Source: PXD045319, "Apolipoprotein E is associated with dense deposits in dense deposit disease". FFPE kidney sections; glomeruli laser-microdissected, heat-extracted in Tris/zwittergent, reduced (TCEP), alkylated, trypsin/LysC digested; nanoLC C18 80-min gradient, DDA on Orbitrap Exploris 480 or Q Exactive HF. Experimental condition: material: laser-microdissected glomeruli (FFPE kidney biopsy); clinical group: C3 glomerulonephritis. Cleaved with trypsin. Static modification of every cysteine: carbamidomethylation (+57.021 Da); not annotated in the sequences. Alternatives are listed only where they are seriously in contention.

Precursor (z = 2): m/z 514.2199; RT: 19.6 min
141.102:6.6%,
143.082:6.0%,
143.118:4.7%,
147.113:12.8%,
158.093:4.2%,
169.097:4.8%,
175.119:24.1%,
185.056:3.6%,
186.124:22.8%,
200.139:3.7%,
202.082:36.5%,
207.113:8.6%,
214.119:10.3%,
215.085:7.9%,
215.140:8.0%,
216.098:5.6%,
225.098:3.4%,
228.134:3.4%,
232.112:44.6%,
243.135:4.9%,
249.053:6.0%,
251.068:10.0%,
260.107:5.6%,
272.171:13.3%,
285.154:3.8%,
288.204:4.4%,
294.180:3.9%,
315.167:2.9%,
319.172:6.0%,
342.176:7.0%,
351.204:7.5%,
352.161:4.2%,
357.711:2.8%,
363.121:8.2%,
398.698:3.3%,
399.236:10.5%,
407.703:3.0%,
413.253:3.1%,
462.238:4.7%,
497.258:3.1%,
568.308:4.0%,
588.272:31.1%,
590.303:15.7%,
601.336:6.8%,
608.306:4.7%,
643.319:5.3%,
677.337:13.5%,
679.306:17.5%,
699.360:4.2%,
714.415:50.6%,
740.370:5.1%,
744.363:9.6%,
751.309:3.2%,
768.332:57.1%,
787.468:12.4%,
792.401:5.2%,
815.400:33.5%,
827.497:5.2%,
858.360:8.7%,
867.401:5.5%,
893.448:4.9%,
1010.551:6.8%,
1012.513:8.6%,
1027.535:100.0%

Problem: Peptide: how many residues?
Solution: 8 amino acid residues.

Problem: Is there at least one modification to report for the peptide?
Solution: No, there is none to report.

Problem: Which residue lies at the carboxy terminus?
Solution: Lysine, symbol K.

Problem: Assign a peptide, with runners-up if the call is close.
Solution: CVCEQGFK, probability 0.99

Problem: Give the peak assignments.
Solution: 147.113 -> y1, 232.112 -> a2, 260.107 -> b2, 294.180 -> y2, 351.204 -> y3, 462.238 -> y4-NH3, 590.303 -> y5-H2O, 608.306 -> y5, 751.309 -> y6-NH3, 768.332 -> y6, 867.401 -> y7

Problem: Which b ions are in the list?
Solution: b2.

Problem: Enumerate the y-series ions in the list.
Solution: y1, y2, y3, y5, y6 and y7.

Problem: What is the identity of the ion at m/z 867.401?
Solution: The peak at m/z 867.401 comes from y7, that is, the last 7 residues (VCEQGFK), charge 1+.

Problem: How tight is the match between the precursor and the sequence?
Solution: Theoretical m/z 514.2204; mass error -1.0 ppm.